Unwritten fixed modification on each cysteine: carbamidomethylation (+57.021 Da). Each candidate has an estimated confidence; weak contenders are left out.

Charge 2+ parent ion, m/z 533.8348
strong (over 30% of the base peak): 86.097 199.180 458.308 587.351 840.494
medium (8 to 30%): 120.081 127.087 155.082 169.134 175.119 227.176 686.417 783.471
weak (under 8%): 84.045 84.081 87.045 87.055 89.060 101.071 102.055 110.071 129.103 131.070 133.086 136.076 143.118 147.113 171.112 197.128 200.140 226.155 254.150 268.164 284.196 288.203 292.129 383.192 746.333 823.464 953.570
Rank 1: LLGPVEGLLR (0.99)
Elemental formula: C49H87N13O13
Monoisotopic mass: 1065.6546 Da
Precursor mass error: +0.4 ppm
Explained intensity: 88%
Bonds covered: 8 of 9
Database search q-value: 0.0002
Stretches of unproven order: G7-L8
Fragment assignments: 86.10 (immonium L/I), 199.18 (a2), 840.49 (y8), 587.35 (y5), 458.31 (y4), 783.47 (y7), 155.08 (int GP), 686.42 (y6), 227.18 (b2), 127.09 (int GP-CO), 175.12 (y1), 169.13 (int PV-CO), 254.15 (int GPV), 197.13 (int PV), 284.20 (b3), 143.12 (int LG-CO), 953.57 (y9), 102.06 (immonium E), 84.05 (immonium E-H2O), 823.46 (y8-NH3), 288.20 (y2), 383.19 (int GPVE), 268.16 (int LGP), 171.11 (int LG)

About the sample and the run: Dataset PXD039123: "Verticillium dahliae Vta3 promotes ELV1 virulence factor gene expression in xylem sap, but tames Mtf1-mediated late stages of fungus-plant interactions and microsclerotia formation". The sample is from Verticillium dahliae JR2. The study examines how the transcription factor Vta3 of the tomato wilt fungus Verticillium dahliae controls virulence genes and the regulator Mtf1. For proteomics, GFP-Trap pull-downs from the wild type, a free-GFP strain and a Vta3-GFP strain tested whether Mtf1 co-purifies with Vta3. Recorded for this sample: strain: JR2; material: mycelium; medium: potato dextrose medium; time: 5 days growth; extract: GFP-Trap pull-down eluate. The peptides result from digestion with trypsin. Instrument | Q Exactive HF. The peak lists were processed by MaxQuant, which moves fragments of known charge to their 1+ m/z.